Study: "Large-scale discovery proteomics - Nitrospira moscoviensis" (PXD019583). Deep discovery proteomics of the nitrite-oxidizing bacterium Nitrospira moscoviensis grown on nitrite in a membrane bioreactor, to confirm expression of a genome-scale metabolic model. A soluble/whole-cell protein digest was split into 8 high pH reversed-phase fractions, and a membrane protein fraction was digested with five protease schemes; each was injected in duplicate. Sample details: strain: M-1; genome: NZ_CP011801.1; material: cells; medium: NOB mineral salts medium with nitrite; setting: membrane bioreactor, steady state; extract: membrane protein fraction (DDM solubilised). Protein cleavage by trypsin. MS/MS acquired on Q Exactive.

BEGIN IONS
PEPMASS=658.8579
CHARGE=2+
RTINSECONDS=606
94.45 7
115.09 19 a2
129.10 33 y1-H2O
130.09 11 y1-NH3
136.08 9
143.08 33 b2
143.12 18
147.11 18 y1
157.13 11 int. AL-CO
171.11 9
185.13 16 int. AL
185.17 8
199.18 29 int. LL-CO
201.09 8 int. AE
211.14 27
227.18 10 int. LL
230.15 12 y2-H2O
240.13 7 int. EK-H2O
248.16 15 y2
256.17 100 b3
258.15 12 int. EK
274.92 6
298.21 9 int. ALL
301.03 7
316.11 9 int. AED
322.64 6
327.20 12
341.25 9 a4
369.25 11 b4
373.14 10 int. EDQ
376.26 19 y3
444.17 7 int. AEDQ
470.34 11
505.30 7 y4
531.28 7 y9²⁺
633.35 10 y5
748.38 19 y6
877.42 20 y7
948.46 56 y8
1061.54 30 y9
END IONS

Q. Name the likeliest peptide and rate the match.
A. AALLAEDQEKTK 99%

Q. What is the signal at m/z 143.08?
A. m/z 143.08 represents b2, namely the first 2 residues (AA), charge 1+.

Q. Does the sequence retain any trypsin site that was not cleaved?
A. 1 in total, after K10.

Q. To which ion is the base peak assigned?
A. Ion b3 is the peak at m/z 256.17: the first 3 residues (AAL), charge 1+.